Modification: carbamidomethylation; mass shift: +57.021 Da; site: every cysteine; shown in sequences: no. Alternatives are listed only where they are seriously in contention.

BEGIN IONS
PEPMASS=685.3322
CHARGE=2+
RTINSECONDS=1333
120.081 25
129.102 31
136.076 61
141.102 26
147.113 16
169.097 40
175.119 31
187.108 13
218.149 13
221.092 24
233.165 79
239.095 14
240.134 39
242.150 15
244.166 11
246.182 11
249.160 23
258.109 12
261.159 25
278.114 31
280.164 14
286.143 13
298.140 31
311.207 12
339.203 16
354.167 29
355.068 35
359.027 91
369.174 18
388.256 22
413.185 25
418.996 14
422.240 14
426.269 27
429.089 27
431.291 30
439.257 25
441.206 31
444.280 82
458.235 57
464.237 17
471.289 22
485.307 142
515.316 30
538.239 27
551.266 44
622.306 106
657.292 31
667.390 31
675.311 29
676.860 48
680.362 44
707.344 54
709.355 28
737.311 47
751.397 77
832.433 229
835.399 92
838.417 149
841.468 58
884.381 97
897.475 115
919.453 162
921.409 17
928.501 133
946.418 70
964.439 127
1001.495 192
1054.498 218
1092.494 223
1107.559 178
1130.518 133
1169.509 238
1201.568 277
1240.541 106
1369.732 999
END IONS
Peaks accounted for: {"y1+": 147.113, "y3+": 388.256, "y5+": 680.362, "y6+": 751.397, "y7+": 838.417, "y8+": 1001.495, "y9+": 1130.518, "y10+": 1201.568, "b2+": 169.097, "b3+": 240.134, "b4+": 369.174, "y1-H2O+": 129.102, "a2+": 141.102, "Y immonium": 136.076}
Potential peptides:
#1 APAEYSAYEQLK, probability 0.99
Formula: C62H92N14O21; Precursor mass error: -4.6 ppm; Bonds covered: 8 of 11; Source protein: non-specific serine/threonine protein kinase (CHLRE_14g619166v5, A0A2K3CXV1); Taxon: Chlamydomonas reinhardtii; Measured neutral mass: 1368.650 Da
Further peaks fit a co-eluting peptide: YLQEETFPGER (2+), giving y1+ 175.119, y4+ 458.235, y7+ 835.399, y8+ 964.439, y9+ 1092.494

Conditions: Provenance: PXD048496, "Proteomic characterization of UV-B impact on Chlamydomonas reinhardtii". This one is from Chlamydomonas reinhardtii. Conditions of this sample: material: cells, membrane-enriched pellet; treatment: control (UV-B blocked); time: 16 h; medium: High Salt Medium. Protein digestion was performed with trypsin. Recorded on Q Exactive HF.